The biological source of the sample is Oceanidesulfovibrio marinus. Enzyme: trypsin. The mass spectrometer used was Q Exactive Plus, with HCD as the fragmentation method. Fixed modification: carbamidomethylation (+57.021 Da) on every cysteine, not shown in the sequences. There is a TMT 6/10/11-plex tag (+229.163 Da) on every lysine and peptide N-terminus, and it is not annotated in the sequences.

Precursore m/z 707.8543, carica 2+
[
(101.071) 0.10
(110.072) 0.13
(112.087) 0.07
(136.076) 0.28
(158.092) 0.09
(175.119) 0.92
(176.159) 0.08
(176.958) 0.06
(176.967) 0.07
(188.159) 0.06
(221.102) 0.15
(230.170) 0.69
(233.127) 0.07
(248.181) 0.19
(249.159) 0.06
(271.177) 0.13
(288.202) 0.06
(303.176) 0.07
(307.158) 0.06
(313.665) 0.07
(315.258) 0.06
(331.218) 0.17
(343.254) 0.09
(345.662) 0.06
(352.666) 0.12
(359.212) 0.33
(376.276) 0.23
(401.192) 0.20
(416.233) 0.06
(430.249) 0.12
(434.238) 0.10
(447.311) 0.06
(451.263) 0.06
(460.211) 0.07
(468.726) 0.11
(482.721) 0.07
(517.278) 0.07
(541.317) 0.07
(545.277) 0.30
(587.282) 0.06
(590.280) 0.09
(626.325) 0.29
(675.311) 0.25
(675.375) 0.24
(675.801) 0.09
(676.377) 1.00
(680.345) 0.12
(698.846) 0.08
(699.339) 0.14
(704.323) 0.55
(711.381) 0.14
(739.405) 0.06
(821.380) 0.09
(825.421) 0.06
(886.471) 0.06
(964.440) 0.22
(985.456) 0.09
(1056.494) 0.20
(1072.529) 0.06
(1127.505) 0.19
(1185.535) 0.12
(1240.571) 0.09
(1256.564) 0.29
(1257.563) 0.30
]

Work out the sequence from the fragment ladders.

Precursor m/z = 707.8543, charge = 2+, neutral mass = 1413.694 Da.

From the C-terminus, the y series, with water plus one proton (19.018) as its origin:
y1 175.119: +156.101 = R
y2 288.202: +113.083 = L/I
y3 451.263: +163.061 = Y
y5 711.381: +260.118 = possibly L/I + M(+15.99), or P + Y
y6 825.421: +114.040 = N
y7 985.456: +160.035 = C(+57.02)
y8 1056.494: +71.038 = A
Gap from the last y ion to MH+: 358.21 = E with the terminal +229.16

The b ions, taken from the N-terminus, build up from a proton (1.007):
b1 359.212: +358.205 = E with the terminal +229.16
b2 430.249: +71.037 = A
b3 590.280: +160.031 = C(+57.02)
b4 704.323: +114.043 = N
b6 964.440: +260.117 = possibly L/I + M(+15.99), or P + Y
b7 1127.505: +163.065 = Y
End of the b ladder to MH+ - H2O: 269.19 = possibly L/I + R

Partial sequence: EACN{260.117}YLR. Any L could be I.

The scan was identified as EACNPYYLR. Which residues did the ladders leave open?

PY weighs 260.116, for the gap of 260.117.
Its calculated mass is 1413.691 Da, and the precursor gives 1413.694.

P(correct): 0.99
Peaks accounted for:
imm. R-NH3: 112.087
imm. Y: 136.076
y1-NH3: 158.092
y1: 175.119
cleaved tag: 230.170
y2-NH3: 271.177
y2: 288.202
a1: 331.218
b1: 359.212
b2: 430.249
y3-NH3: 434.238
y3: 451.263
b3: 590.280
prec-H2O^2: 698.846
prec-NH3^2: 699.339
b4: 704.323
y5: 711.381
y6: 825.421
b6: 964.440
y7: 985.456
y8: 1056.494
b7: 1127.505